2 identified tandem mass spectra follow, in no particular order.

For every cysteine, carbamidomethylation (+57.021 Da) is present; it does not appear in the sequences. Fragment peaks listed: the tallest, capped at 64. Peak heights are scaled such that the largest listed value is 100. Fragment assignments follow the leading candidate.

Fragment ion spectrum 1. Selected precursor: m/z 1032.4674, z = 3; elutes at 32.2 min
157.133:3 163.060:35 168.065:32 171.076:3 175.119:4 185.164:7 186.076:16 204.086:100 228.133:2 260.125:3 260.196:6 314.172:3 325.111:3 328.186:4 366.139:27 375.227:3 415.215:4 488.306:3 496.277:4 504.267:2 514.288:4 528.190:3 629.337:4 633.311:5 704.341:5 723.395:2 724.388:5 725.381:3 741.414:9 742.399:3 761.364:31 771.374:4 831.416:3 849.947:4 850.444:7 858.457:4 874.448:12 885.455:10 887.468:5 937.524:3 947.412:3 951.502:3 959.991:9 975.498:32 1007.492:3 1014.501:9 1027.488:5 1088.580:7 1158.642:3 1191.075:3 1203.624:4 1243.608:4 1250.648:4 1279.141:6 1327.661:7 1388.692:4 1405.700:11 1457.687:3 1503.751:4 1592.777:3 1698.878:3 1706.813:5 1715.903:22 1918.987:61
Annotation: {"260.196": "y2", "504.267": "y4", "633.311": "y5", "704.341": "y6", "761.364": "y7", "874.448": "y8", "975.498": "y9", "1088.580": "y10", "1503.751": "y14", "328.186": "b3", "415.215": "b4", "514.288": "b5", "741.414": "b7", "1327.661": "b13", "496.277": "b5-H2O", "723.395": "b7-H2O", "724.388": "b7-NH3", "937.524": "b9-H2O", "185.164": "a2", "168.065": "oxonium HexNAc-2H2O", "186.076": "oxonium HexNAc-H2O", "204.086": "oxonium HexNAc", "366.139": "oxonium HexHexNAc", "528.190": "oxonium Hex2HexNAc", "858.457": "Y0++", "959.991": "Y1++", "1715.903": "Y0", "1918.987": "Y1", "228.133": "internal NI"}
Rank 1: VIDSVNITLGAEDELK carrying about 1378 Da of N-glycan of unsettled composition, taking the precursor as the M+1 isotope peak
Chance of being right: 90%

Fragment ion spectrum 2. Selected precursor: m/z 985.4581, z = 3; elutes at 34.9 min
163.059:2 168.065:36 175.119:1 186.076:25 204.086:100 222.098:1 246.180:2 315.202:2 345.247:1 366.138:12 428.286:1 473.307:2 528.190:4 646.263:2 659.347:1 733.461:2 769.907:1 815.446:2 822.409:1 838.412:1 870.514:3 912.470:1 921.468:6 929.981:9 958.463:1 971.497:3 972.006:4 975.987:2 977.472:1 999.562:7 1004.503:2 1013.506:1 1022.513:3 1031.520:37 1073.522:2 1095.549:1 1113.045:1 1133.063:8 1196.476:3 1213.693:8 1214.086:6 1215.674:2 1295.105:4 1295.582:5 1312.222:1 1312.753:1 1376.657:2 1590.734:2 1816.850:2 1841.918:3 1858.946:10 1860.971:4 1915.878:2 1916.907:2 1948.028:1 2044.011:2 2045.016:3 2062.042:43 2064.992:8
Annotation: {"246.180": "y2", "345.247": "y3", "473.307": "y4", "733.461": "y6", "870.514": "y7", "999.562": "y8", "1213.693": "y10", "1312.753": "y11", "646.263": "b6", "769.907": "y13-NH3++", "168.065": "oxonium HexNAc-2H2O", "186.076": "oxonium HexNAc-H2O", "204.086": "oxonium HexNAc", "366.138": "oxonium HexHexNAc", "528.190": "oxonium Hex2HexNAc", "929.981": "Y0++", "1031.520": "Y1++", "1133.063": "Y2++", "1214.086": "Y3++", "1295.105": "Y4++", "1858.946": "Y0", "2062.042": "Y1"}
Rank 1: DSTEN[Glycan:HexNAc3Hex3]VTIEHFIQVVK
Chance of being right: 90%

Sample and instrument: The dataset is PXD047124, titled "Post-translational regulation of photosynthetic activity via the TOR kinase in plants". Origin (species): Nicotiana benthamiana. Proteins were cut into peptides with trypsin. The measurements used Q Exactive as the mass spectrometer and HCD for fragmentation.